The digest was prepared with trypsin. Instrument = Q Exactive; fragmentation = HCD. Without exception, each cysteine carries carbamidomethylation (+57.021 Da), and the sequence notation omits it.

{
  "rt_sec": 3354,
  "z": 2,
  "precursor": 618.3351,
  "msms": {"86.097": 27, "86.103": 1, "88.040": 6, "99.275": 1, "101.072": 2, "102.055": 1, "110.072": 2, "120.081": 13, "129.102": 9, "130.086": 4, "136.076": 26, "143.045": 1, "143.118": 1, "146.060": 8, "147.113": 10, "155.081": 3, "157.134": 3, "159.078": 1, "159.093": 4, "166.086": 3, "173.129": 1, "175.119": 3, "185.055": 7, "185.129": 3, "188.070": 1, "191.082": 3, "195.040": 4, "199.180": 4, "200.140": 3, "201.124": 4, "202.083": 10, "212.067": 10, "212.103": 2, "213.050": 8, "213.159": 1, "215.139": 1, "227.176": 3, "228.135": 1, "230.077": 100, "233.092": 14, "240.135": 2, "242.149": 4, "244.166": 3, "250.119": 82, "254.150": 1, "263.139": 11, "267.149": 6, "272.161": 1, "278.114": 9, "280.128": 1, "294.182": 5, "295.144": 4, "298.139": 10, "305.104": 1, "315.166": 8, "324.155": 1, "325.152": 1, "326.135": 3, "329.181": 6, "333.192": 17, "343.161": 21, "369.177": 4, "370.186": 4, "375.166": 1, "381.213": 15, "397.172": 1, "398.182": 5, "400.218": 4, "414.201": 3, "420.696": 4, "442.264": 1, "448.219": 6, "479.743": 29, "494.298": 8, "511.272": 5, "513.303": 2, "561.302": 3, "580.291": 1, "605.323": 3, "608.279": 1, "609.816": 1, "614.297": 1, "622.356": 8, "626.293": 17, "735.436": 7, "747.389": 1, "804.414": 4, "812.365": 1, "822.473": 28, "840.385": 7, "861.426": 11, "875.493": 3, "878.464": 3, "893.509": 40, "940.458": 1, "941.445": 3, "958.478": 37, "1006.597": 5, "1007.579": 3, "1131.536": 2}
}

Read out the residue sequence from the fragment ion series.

Taking the precursor at m/z 618.3351 with its charge of 2+, we get a neutral mass of 1234.656 Da.

y series read C-terminus first; origin at water plus a proton (19.018):
y1 147.113: +128.095 = K
y2 294.182: +147.069 = F
y3 381.213: +87.031 = S
y4 494.298: +113.085 = L/I
y5 622.356: +128.058 = Q
y6 735.436: +113.080 = L/I
y7 822.473: +87.037 = S
y8 893.509: +71.036 = A
y9 1006.597: +113.088 = L/I
What remains between the final y ion and the whole peptide (MH+)? 229.07 = a gap that may be D + N (this step gives no order)

Stepping through the b ions from the N-terminus, beginning from a proton (1.007):
b2 230.077: +229.070 = a gap that may be D + N (this step gives no order)
b3 343.161: +113.084 = L/I
b4 414.201: +71.040 = A

Partial sequence: <229.070>LASLQLSFK. Any L could be I.

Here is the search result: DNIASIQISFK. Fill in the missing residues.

- DN: calculated 229.070, observed 229.070
Peptide mass: 1234.656 Da (calculated).

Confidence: 99%
Interpreted peaks: y1 = 147.113, y2 = 294.182, y3 = 381.213, y4 = 494.298, y5 = 622.356, y6 = 735.436, y7 = 822.473, y8 = 893.509, y9 = 1006.597, b2 = 230.077, b3 = 343.161, b4 = 414.201, y1-H2O = 129.102, y1-NH3 = 130.086, y8-H2O = 875.493, b2-H2O = 212.067, b2-NH3 = 213.050, b3-H2O = 325.152, b3-NH3 = 326.135, b4-NH3 = 397.172, a1 = 88.040, a2 = 202.083, a3 = 315.166, precursor-NH3(2+) = 609.816, internal IA-CO = 157.134, internal AS = 159.078, internal SI-CO = 173.129, internal IA = 185.129, internal NI-CO = 200.140, internal SI = 201.124, internal NI = 228.135, internal IQ = 242.149, internal IAS-H2O = 254.150, internal IAS = 272.161, internal SIQ = 329.181, internal ASIQ = 400.218, internal SIQI = 442.264, L/I immonium = 86.097, Q immonium = 101.072, F immonium = 120.081
Likely co-fragmented peptide: NYPGGWLDWK (2+), giving b2 = 278.114, y2 = 333.192, b3 = 375.166, y3 = 448.219, y4 = 561.302, y7 = 861.426, y8 = 958.478